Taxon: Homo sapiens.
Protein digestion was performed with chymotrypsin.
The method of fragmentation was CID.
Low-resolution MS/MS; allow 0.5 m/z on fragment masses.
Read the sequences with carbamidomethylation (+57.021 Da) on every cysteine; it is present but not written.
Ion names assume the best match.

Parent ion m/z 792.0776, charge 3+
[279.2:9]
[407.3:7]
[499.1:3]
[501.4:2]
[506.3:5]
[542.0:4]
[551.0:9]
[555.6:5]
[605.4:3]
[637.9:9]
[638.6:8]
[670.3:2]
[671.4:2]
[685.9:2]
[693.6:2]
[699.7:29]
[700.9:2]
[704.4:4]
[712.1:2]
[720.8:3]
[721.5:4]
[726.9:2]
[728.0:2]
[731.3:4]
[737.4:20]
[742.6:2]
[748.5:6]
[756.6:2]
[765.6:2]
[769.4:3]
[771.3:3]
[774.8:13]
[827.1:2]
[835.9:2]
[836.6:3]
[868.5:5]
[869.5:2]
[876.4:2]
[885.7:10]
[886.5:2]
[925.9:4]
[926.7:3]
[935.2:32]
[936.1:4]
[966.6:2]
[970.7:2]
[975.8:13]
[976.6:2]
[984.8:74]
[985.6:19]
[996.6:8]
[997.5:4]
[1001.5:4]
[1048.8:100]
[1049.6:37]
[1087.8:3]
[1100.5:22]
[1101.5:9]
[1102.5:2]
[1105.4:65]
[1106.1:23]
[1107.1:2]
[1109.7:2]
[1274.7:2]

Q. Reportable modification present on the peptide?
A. No modifications to list.

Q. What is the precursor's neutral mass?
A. The expression (m/z − 1.00728) × 3 evaluates to 2373.211 Da.

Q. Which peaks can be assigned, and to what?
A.
279.2 y2+ +LF
407.3 y3+ +K
506.3 y4+ +V
605.4 y5+ +V
704.4 y6+ +V
1274.7 y12+
637.9 y12++
1087.8 y21++
1001.5 b10+
1100.5 b11+ +V
551.0 b11++
671.4 b14++ +PSG
720.8 b15++ +V
885.7 b18++ +TEV
935.2 b19++ +V
984.8 b20++ +V
1048.8 b21++ +K
699.7 b21+++
1105.4 b22++ +L
737.4 b22+++
975.8 b20-H2O++
1101.5 b11+ isotope

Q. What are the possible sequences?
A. TVASHTSDSDVPSGVTEVVVKLF
Confidence: very high, 99%

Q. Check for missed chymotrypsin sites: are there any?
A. It contains 1, located after L22.

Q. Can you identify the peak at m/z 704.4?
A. The ion at m/z 704.4 is y6+, corresponding to the last 6 residues (VVVKLF), charge 1+.

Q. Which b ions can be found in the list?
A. b10, b11, b14, b15, b18, b19, b20, b21 and b22.

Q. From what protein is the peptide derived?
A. Clusterin (CLU, P10909), residues 388 to 410.